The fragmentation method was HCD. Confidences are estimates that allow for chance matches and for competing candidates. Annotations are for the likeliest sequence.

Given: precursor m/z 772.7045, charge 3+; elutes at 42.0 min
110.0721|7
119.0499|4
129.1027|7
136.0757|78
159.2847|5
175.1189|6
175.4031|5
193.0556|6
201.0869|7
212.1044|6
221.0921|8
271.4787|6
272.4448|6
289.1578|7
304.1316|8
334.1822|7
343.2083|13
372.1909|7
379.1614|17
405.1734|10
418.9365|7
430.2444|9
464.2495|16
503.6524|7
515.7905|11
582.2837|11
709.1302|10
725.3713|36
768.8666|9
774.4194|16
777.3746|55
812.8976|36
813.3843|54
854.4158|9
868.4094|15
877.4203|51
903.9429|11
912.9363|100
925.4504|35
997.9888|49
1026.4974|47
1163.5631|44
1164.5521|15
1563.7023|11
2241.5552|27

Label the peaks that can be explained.
- 912.9363: y18++
- 136.0757: immonium Y
- 777.3746: y15++
- 997.9888: y20++
- 1026.4974: y10+
- 1163.5631: y11+
- 812.8976: y16++
- 725.3713: y7+
- 925.4504: y9+
- 379.1614: b4+
- 868.4094: y17-H2O++
- 343.2083: y3+
- 582.2837: y11++
- 903.9429: y18-H2O++
- 430.2444: y4+
- 768.8666: y15-NH3++
- 854.4158: y8+
- 221.0921: int(YG)
- 304.1316: b3-H2O+
- 201.0869: int(AE)
- 110.0721: immonium H
- 175.1189: y1+

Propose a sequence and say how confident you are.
{"GTYGLAEAGGYLHTAEGTHSPAR": 0.98}